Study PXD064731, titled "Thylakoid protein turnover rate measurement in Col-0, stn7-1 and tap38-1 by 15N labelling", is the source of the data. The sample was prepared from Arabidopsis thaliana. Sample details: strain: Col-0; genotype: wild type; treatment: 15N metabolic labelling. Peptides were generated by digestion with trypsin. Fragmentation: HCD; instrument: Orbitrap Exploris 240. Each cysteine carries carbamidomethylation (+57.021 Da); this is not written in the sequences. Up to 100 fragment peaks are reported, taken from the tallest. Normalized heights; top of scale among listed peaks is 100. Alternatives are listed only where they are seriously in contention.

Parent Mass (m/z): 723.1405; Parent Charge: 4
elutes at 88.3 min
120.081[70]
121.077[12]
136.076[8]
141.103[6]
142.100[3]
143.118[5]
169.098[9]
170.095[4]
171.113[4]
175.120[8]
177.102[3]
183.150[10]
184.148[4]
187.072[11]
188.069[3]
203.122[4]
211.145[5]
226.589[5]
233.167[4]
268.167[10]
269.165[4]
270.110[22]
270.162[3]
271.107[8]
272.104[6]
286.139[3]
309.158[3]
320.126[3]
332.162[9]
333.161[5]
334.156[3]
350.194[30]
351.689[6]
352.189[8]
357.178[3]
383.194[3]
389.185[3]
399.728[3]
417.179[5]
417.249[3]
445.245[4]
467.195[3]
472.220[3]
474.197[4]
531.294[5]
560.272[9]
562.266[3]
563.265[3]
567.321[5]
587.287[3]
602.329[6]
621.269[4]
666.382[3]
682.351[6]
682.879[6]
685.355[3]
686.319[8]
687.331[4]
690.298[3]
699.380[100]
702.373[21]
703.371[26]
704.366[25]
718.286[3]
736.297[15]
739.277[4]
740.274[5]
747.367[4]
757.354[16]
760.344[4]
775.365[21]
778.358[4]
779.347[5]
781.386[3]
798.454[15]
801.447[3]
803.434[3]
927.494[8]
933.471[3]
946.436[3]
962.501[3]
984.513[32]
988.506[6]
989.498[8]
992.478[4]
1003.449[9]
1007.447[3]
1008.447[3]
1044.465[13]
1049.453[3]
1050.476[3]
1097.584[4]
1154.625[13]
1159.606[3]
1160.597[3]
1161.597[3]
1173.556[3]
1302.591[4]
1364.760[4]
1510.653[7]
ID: no confident match
Precursor neutral mass: 2888.533 Da